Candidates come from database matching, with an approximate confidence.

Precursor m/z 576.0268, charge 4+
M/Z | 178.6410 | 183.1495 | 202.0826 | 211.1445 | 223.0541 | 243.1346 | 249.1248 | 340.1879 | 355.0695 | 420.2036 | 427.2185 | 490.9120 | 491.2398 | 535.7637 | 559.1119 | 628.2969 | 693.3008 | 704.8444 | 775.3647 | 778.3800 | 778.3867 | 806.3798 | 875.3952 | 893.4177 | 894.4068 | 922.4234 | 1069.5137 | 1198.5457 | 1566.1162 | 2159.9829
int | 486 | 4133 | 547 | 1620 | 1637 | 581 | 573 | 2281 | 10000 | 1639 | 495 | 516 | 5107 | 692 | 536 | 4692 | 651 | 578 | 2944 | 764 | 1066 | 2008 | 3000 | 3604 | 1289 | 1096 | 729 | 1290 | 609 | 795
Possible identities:
* SNYRDGLSPLEFFFHAMGGR (confidence 0.99)
Mods: none; Formula: C104H149N29O29S; Error: -0.7 ppm; Bond coverage: 11 of 19; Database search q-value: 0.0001; Protein match: Multifunctional fusion protein (rpoA, A0A060HJ87); Protein positions: 834-853; Measured neutral mass: 2300.078 Da; Residues the ladder does not order: S1-N2, Y3-G6, P9-L10, M17-R20
Annotated peaks:
| m/z | ion |
|---|---|
| 420.2036 | y4+ |
| 491.2398 | y5+ +A |
| 628.2969 | y6+ +H |
| 775.3647 | y7+ +F |
| 922.4234 | y8+ +F |
| 1069.5137 | y9+ +F |
| 1198.5457 | y10+ +E |
| 704.8444 | y12++ +PL |
| 202.0826 | b2+ +SN |
| 693.3008 | b6+ |
| 806.3798 | b7+ +L |
| 893.4177 | b8+ +S |
| 875.3952 | b8-H2O+ |
| 778.3867 | a7+ |
| 183.1495 | internal PL-CO |
| 211.1445 | internal PL |
| 243.1346 | internal LE |
| 340.1879 | internal PLE |
| 427.2185 | internal SPLE |

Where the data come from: Species: Nitrososphaera viennensis EN76. Biomass filtered, bead-beating lysis, TRIzol protein extraction, methanol/acetone wash, in-solution Lys-C/trypsin digestion, desalting; 0.5 µg peptides on EASY-Spray C18, label-free DDA HCD on Q Exactive Plus. Sample details: strain: EN76; material: cells; treatment: copper limitation (TETA chelator); time: 13 days; extract: TRIzol protein extract. Enzyme: trypsin. Analysis was carried out on Q Exactive Plus. Fragments with a clear isotope pattern were recalculated as singly charged ions.